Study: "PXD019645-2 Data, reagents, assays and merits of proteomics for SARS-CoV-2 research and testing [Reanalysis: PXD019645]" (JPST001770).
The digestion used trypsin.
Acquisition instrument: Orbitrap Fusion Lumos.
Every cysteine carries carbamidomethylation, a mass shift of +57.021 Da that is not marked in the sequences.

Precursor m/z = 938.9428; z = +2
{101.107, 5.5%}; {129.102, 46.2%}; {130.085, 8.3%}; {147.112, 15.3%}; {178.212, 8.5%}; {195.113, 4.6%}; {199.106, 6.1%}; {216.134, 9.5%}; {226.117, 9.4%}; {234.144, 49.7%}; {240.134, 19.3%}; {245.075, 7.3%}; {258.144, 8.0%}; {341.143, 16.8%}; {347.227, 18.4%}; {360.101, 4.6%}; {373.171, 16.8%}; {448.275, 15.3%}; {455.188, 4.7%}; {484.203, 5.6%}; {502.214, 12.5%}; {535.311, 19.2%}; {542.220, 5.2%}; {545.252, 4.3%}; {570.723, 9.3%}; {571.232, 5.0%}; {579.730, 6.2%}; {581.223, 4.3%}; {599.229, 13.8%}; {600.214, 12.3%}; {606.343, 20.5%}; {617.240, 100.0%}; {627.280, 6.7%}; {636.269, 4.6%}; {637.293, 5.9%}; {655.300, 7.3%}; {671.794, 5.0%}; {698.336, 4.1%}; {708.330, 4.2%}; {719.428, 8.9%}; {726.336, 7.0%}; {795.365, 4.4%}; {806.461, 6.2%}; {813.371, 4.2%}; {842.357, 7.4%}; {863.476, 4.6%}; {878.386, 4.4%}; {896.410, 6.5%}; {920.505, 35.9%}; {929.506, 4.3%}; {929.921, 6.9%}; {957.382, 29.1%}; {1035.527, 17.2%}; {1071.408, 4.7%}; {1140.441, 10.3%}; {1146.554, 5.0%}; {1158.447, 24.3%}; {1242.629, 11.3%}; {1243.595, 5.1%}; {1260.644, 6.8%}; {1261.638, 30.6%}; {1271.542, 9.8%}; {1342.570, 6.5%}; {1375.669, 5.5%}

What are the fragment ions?
y1 at 147.112 | y2 at 234.144 | y3 at 347.227 | y4 at 448.275 | y5 at 535.311 | y6 at 606.343 | y7 at 719.428 | y8 at 806.461 | y9 at 863.476 | y10 at 920.505 | y11 at 1035.527 | y13 at 1260.644 | y14 at 1375.669 | b2 at 258.144 | b3 at 373.171 | b4 at 502.214 | b5 at 617.240 | b7 at 842.357 | b8 at 957.382 | b10 at 1071.408 | b11 at 1158.447 | b11²⁺ at 579.730 | b12 at 1271.542 | b12²⁺ at 636.269 | b13 at 1342.570 | b13²⁺ at 671.794 | y1-H2O at 129.102 | y1-NH3 at 130.085 | y2-H2O at 216.134 | y12-NH3 at 1146.554 | y13-H2O at 1242.629 | y13-NH3 at 1243.595 | b2-H2O at 240.134 | b4-H2O at 484.203 | b5-H2O at 599.229 | b5-NH3 at 600.214 | b11-H2O at 1140.441 | b11-H2O²⁺ at 570.723 | b16-H2O²⁺ at 813.371 | a1 at 101.107 | p-H2O²⁺ at 929.921 | internal PQ at 226.117 | internal ED at 245.075 | internal DPQ at 341.143 | internal DED at 360.101 | internal PQDGG at 455.188 | internal PQDGGS at 542.220

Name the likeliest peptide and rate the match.
KEDEDPQDGGSLASTLSK
Chance of being right: 99%

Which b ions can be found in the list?
b2, b3, b4, b5, b7, b8, b10, b11, b12 and b13.

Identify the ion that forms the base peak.
m/z 617.240 is due to b5, that is, the first 5 residues (KEDED), charge 1+.

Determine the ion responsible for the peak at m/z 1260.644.
m/z 1260.644: y13, the last 13 residues (PQDGGSLASTLSK), charge 1+.